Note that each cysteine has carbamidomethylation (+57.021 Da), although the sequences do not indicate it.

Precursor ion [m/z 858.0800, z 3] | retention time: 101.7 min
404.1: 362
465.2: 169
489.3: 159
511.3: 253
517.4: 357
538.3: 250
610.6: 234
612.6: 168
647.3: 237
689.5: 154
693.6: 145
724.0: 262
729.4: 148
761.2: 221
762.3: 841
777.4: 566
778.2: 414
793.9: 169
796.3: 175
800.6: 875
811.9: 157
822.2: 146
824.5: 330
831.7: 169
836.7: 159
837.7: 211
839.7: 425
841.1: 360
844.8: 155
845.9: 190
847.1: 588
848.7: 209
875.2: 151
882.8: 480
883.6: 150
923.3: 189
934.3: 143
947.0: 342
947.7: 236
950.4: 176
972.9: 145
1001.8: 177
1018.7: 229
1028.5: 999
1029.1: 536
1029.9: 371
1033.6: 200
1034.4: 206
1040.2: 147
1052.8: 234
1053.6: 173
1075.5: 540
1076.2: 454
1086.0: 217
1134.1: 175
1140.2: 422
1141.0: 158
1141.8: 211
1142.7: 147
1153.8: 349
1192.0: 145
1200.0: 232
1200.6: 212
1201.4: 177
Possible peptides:
- [Carbamyl]-MDDIYKAAVEQLTEEQKNEFK [80%]
- MDDIYK[Carbamyl]AAVEQLTEEQKNEFK [5%]
- another sequence or form [15%]
The site of the modification is ambiguous.
Species: Mus musculus
Measured neutral mass: 2571.218 Da
Fragment assignments (top candidate): y12++ at 762.3; y14++ at 847.1; y15++ at 882.8; y16++ at 947.0; y17++ at 1028.5; y20++ at 1200.0; b17++ at 1018.7; b18++ at 1075.5; b19++ at 1140.2; y5-H2O at 647.3; y8-H2O or b9-NH3 at 1033.6

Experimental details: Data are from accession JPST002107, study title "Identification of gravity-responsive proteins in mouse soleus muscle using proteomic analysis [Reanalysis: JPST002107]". In terms of species, the sample is from Mus musculus. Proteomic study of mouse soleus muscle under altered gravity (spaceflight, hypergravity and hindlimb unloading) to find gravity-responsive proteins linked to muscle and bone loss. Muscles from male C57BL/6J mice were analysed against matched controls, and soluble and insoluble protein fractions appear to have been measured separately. The sample was digested using trypsin. How were the spectra acquired? On LTQ Orbitrap Elite, using CID. Expect fragment mass errors of up to 0.5 m/z.